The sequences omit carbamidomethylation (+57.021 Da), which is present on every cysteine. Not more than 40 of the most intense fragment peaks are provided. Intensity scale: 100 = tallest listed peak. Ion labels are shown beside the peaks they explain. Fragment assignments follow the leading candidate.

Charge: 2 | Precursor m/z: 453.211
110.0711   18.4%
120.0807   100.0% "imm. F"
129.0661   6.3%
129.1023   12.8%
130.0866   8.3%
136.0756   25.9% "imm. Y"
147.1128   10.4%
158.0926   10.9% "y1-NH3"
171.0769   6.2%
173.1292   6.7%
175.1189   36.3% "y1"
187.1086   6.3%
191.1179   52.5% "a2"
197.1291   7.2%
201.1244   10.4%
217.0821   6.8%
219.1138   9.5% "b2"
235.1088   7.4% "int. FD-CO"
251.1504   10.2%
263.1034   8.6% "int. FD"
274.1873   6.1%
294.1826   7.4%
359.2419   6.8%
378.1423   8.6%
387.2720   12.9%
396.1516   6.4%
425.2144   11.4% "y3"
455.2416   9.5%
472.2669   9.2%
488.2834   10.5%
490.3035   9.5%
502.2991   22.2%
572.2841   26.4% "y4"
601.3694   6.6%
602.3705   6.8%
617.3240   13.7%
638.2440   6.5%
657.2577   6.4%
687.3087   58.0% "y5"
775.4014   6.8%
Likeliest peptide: AFDFYSR - 90%
Mods: none; Theoretical neutral mass: 904.4079 Da; Intensity explained: 57%; Bonds covered: 4 of 6; Observed mass: 904.407 Da; Cleavage: one end was not made by the enzyme

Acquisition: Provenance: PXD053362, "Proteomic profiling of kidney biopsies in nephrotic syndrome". The sample derives from Homo sapiens. Experimental condition: material: laser-microdissected kidney biopsy tissue (FFPE); clinical group: idiopathic nephrotic syndrome. Digestion enzyme: trypsin. For these measurements the instrument was Orbitrap Exploris 480 and fragmentation was done by HCD.